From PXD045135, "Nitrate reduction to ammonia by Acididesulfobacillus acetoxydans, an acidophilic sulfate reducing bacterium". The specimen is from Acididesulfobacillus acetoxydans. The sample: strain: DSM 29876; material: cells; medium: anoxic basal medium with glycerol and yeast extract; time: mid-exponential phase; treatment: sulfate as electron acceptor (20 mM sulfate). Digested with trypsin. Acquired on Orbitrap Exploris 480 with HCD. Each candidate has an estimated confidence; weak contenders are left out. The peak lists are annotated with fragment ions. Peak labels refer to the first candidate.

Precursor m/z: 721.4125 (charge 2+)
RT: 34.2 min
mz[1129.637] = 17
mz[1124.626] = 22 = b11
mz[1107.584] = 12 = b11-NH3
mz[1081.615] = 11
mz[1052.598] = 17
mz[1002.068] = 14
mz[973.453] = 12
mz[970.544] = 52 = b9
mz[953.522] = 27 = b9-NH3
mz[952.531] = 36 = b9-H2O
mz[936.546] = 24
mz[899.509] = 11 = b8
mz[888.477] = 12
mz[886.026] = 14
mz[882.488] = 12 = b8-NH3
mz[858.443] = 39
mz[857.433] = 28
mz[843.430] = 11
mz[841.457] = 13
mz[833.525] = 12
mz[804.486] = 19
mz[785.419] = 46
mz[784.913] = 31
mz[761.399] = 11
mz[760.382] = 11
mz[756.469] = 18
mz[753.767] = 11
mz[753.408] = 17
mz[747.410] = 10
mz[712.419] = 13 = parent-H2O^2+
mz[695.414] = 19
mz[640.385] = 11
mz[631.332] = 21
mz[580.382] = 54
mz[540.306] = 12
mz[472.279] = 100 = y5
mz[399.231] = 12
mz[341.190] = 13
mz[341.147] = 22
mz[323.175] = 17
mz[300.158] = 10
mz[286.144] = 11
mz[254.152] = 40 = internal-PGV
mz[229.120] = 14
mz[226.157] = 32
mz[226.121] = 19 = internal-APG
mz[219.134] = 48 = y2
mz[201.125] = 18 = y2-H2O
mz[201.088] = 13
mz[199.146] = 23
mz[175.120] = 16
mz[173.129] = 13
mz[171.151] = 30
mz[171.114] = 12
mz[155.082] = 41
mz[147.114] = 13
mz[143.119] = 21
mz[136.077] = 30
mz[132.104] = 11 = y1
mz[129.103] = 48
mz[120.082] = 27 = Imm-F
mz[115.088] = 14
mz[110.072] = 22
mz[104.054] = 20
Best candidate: QFDPKGILAPGVSL
Estimated confidence: fairly high, 90%
PTMs: none
Mass error: +8.9 ppm
Intensity explained: 32%
Bonds covered: 5 of 13
Precursor neutral mass: 1440.810 Da
Residues whose order the peaks leave open: Q1-L8, P10-G11
Another precursor seems to contribute: GLDIDKVTHVINFDIPQDPEGYVHR (4+), giving b2 171.114, y1 175.120, b3 286.144, b4 399.231, y6 760.382, y7 857.433